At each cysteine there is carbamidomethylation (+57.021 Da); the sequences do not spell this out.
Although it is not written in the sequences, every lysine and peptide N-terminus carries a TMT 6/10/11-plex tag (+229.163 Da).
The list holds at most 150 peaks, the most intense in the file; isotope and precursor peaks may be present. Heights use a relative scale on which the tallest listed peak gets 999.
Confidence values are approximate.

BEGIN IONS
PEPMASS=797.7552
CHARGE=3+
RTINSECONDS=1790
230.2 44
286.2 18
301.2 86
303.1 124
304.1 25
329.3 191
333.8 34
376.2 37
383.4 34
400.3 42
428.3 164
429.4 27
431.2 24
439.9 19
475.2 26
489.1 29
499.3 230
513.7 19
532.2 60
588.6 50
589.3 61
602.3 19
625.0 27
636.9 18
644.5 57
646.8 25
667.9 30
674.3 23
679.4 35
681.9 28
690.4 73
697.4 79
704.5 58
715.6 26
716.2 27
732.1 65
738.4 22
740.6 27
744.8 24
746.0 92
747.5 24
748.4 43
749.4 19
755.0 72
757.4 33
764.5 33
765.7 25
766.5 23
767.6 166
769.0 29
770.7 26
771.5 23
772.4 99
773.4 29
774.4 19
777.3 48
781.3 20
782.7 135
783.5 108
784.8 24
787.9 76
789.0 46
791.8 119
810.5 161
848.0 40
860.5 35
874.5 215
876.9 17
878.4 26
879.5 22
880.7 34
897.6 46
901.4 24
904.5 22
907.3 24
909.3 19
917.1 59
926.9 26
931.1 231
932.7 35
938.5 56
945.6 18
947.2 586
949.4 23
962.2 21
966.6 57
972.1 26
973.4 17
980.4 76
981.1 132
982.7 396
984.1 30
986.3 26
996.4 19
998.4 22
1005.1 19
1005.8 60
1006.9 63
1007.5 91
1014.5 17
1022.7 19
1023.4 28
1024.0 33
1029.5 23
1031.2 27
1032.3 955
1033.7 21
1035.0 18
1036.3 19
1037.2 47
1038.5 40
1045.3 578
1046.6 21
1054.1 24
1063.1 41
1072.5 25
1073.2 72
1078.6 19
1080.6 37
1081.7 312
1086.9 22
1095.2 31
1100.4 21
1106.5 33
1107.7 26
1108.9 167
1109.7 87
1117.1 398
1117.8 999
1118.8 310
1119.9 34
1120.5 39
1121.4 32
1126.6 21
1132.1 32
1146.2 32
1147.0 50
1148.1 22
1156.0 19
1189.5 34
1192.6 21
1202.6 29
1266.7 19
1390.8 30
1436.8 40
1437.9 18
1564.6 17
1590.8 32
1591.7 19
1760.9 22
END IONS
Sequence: unidentified

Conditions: Organism of origin: Homo sapiens. The sample: material: cell line lysate. Cleaved with trypsin. Instrument: Orbitrap Fusion, CID. Low-resolution MS/MS; allow 0.5 m/z on fragment masses.